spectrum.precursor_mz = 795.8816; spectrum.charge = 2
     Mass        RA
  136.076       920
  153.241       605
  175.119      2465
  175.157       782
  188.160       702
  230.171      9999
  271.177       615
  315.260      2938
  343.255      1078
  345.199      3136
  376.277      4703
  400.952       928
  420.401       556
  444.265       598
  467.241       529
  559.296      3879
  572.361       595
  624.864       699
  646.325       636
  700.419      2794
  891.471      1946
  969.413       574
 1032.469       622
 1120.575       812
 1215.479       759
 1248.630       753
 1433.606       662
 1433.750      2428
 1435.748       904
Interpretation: (+229.16)-DVDSC(+57.02)YMDK(+229.16)
Confidence: 0.99
Modifications: a TMT 6/10/11-plex tag on the N-terminus, carbamidomethylation on C5 and a TMT 6/10/11-plex tag on K9 | Molecular formula: C61[13C]8H109N13[15N]2O23S2 | Calculated mass: 1589.7471 Da | Precursor mass error: +1.0 ppm | Explained intensity: 53% | Measured neutral mass: 1589.749 Da | Residues whose order the peaks leave open: C5-Y6, M7-D8
Fragment assignments: 230.171 = tag ion, 376.277 = y1, 559.296 = b3, 345.199 = b1, 136.076 = Y immonium, 1215.479 = b8, 646.325 = b4, 1032.469 = y6, 444.265 = b2, 969.413 = b6

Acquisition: Sample source (organism): Mus musculus. Islet lysates blocked with MMTS, palmitoylated proteins captured on thiopropyl-sepharose with hydroxylamine cleavage (acyl-RAC), trypsin digested, TMT10plex labelled, nano-LC-MS/MS on Q Exactive HF. Conditions of this sample: material: pancreatic islets; extract: acyl-RAC palmitoylated protein enrichment. Proteins were proteolysed with trypsin. Source instrument: Q Exactive HF.